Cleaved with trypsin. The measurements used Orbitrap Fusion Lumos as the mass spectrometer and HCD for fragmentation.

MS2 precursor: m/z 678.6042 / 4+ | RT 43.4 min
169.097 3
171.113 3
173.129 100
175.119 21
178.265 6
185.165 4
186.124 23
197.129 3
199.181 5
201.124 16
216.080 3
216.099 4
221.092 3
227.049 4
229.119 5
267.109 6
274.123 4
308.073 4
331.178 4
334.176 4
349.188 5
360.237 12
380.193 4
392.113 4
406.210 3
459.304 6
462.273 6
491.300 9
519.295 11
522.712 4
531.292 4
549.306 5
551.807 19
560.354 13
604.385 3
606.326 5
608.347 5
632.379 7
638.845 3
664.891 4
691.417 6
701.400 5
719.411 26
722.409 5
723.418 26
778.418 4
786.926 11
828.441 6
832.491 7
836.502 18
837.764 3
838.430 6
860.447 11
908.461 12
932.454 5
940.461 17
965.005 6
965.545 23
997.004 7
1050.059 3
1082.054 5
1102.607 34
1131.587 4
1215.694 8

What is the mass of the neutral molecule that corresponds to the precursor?
Mass (neutral) 2710.388 Da, computed as (m/z − 1.00728) × 4.

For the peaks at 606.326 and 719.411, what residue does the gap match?
The spacing of 113.085 matches leucine or isoleucine (L/I), whose residue mass is 113.084.

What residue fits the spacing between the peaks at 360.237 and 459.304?
Taking the difference yields 99.067, in agreement with valine (V), residue mass 99.068.

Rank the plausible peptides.
  SLGKYGIIC[Carbamidomethyl]M[Oxidation]EDLIHEIYTVGKR [very strong, 99%]

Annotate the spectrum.
171.113 -> int(LG), 173.129 -> a2, 175.119 -> y1, 186.124 -> int(GK), 201.124 -> b2, 221.092 -> int(YG), 229.119 -> int(DL), 267.109 -> int(HE), 274.123 -> int(IC[Carbamidomethyl]), 308.073 -> int(C[Carbamidomethyl]M[Oxidation]), 334.176 -> int(YGI), 349.188 -> int(GKY), 360.237 -> y3, 380.193 -> int(IHE), 392.113 -> int(M[Oxidation]ED), 406.210 -> int(GKYG), 459.304 -> y4, 462.273 -> int(LGKY), 531.292 -> b5-H2O, 549.306 -> b5, 551.807 -> y9^2, 560.354 -> y5, 606.326 -> b6, 608.347 -> y10^2, 664.891 -> y11^2, 691.417 -> a7, 701.400 -> b7-H2O, 719.411 -> b7, 722.409 -> y12^2, 723.418 -> y6, 778.418 -> y13-NH3^2, 786.926 -> y13^2, 828.441 -> y14-CH4SO^2, 832.491 -> b8, 836.502 -> y7, 837.764 -> y21^3, 860.447 -> y14^2, 908.461 -> y15-CH4SO^2, 940.461 -> y15^2, 965.005 -> y16-CH4SO^2, 965.545 -> y8, 997.004 -> y16^2, 1050.059 -> y18-CH4SO^2, 1082.054 -> y18^2, 1102.607 -> y9, 1215.694 -> y10

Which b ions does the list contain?
b2, b5, b6, b7 and b8.

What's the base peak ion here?
m/z 173.129 = a2; the first 2 residues (SL), charge 1+, minus CO.

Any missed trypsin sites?
It contains 2, located after K4 and K22.

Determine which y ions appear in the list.
y1, y3, y4, y5, y6, y7, y8, y9, y10, y11, y12, y13, y14, y15, y16, y18 and y21.